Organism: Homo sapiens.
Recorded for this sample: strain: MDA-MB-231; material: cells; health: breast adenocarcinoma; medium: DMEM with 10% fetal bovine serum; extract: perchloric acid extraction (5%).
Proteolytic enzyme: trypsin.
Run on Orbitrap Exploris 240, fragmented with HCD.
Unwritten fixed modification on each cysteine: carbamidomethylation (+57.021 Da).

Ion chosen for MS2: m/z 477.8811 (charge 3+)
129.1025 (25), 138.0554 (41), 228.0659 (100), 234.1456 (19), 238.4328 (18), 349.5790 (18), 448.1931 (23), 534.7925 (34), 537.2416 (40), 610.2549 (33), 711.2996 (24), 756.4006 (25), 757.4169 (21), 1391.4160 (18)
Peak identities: 610.2549 = y5, 711.2996 = y6, 448.1931 = y8²⁺, 537.2416 = b6
Top candidate: SHGSPAPSTSSTCR
Match confidence: 0.60
Other possibilities: none close